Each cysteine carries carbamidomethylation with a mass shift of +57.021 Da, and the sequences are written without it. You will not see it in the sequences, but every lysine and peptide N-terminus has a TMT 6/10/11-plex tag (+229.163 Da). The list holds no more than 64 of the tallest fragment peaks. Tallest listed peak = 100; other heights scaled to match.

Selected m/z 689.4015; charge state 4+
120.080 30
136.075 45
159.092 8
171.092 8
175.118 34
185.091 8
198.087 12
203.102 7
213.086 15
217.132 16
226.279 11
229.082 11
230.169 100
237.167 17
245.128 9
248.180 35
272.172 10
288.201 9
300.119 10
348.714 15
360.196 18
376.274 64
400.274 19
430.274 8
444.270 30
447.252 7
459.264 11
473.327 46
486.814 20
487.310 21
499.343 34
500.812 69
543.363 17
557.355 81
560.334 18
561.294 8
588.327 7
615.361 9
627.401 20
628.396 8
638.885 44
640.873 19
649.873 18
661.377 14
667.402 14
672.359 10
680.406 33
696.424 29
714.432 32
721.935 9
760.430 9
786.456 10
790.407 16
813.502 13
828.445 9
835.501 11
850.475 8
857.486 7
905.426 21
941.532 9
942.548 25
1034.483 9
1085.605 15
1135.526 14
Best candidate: GLVQSVELQEKPDLAESPK 99%
Elemental formula: C114[13C]12H211N26[15N]3O38 | Calculated mass: 2753.5783 Da | Precursor mass error: -0.5 ppm | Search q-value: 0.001 | Protein's organism: Homo sapiens | Observed mass: 2753.577 Da | Cleavage: one end was not made by the enzyme | Residues whose order the peaks leave open: G1-L2, P12-D13, A15-S17
Peak annotations:
376.27  y1
473.33  y2
237.17  y2(2+)
760.43  y5
1085.61  y8
721.94  y9(2+)
786.46  y10(2+)
850.48  y11(2+)
400.27  b2
499.34  b3
627.40  b4
714.43  b5
813.50  b6
942.55  b7
835.50  b11(2+)
941.53  b13(2+)
272.17  y3-NH3(2+)
696.42  b5-H2O
615.36  int(QEK)
230.17  tag ion

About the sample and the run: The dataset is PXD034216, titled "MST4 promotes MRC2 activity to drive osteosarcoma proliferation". This one is from Homo sapiens. Enzymatic digestion was performed using trypsin. Acquisition: HCD on Orbitrap Fusion.